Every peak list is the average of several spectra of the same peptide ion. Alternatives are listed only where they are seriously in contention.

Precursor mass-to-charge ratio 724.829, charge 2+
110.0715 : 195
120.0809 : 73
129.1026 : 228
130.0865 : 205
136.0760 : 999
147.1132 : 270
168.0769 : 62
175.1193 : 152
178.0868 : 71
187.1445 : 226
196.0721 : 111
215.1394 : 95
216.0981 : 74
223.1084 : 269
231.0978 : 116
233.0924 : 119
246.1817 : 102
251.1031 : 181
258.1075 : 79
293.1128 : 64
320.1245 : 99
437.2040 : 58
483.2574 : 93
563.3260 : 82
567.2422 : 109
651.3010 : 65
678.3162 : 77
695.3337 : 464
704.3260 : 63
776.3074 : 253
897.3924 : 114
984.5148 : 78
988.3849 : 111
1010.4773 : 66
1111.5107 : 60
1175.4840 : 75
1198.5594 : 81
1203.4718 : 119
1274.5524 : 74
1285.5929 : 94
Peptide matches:
* YSSTISDPDTNVK, carrying a sodium ion in place of a proton (+21.982 Da) at an undetermined site	confident, 99%
Organism: Escherichia coli
Identified fragments:
147.11  y1
246.18  y2
695.33  y6
897.39  y8
1010.48  y9
1198.56  y11
1285.59  y12
251.10  b2
988.38  b9
1203.47  b11
129.10  y1-18
130.09  y1-17
678.32  y6-17
233.09  b2-18
320.12  b3-18
223.11  a2
1175.48  a11
187.14  int(TI-28)
215.14  int(TI)
216.10  int(TN)
136.08  Imm-Y

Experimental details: The sample derives from Escherichia coli. The experiment used HCD for fragmentation.